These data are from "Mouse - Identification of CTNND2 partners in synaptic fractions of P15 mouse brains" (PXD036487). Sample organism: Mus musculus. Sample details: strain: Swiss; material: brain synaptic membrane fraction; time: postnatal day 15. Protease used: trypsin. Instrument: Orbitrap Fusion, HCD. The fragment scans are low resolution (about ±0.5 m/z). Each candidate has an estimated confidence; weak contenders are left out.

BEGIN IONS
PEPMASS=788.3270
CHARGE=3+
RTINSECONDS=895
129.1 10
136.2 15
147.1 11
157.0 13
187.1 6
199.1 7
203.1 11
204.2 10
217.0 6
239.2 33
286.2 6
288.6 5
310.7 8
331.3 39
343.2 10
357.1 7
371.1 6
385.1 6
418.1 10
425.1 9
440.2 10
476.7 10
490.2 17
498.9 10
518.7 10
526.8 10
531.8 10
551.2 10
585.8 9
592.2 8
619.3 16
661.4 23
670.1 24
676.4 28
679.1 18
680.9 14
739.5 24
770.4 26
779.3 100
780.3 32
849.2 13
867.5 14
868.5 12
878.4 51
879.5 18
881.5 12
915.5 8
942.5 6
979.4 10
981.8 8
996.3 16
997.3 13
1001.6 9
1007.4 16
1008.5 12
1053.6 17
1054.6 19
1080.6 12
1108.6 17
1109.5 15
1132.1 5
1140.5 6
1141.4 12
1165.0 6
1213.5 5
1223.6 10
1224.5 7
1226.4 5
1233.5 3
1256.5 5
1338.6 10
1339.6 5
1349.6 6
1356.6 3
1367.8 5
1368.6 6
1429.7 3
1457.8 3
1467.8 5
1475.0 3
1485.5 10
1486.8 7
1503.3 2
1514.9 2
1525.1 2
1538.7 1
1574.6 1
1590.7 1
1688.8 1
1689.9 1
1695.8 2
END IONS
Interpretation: HTPNTSDNEGSDTEVCGSNSPSK (firm, 99%)
Modifications: none
Molecular formula: C91H143N29O43S
Calculated mass: 2361.9615 Da
Precursor mass error: -1.0 ppm
Backbone bonds with an ion: 15 of 22
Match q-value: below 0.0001
Source protein: PDZ domain-containing protein 8 (Pdzd8, B9EJ80)
Position in protein: 963-985
Organism: Mus musculus
Precursor neutral mass: 2361.959 Da
Residues the ladder does not order: H1-T2, P3-T5, S6-N8, S18-N19, P21-S22
Fragment ions: y1-H2O 129.1, y1 147.1, b2 239.2, y3 331.3, y4 418.1, b9++ 498.9, b5 551.2, y6 619.3, b13-H2O++ 670.1, y7 676.4, b13++ 679.1, y8 779.3, y8 M+1 780.3, b8 867.5, y9 878.4, y9 M+1 879.5, b9-NH3 979.4, b9 996.3, y10 1007.4, y10 M+1 1008.5, b10 1053.6, y11 1108.6, y11 M+1 1109.5, b11 1140.5, y12 1223.6, y12 M+1 1224.5, y14-H2O 1349.6, b13 1356.6, y14 1367.8, b14 1485.5